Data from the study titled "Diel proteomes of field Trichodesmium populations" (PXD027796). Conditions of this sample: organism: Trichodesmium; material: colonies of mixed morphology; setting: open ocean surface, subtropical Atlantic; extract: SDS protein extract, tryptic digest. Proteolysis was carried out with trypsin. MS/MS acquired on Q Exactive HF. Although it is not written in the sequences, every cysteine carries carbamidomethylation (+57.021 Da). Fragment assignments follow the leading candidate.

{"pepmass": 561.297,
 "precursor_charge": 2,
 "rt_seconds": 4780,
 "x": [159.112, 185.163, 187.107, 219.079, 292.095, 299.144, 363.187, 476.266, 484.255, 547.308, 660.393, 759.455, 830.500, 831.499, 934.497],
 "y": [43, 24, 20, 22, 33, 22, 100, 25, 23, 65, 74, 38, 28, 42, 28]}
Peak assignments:
| m/z | ion |
|---|---|
| 363.19 | y_3 +SEK |
| 476.27 | y_4 +I |
| 547.31 | y_5 +A |
| 660.39 | y_6 +L |
| 759.46 | y_7 +V |
| 830.50 | y_8 +A |
| 292.10 | b_3 +GSM(ox) |
| 219.08 | int M(ox)A |
Possible sequences: {"GSM(ox)AVLAISEK": 0.99}
PTMs: oxidation on M3 | Chemical formula: C47H84N12O17S | Explained intensity: 66% | Cleavages seen: 6 of 10 | Observed mass: 1120.579 Da | Residues whose order the peaks leave open: G1-M3, S9-K11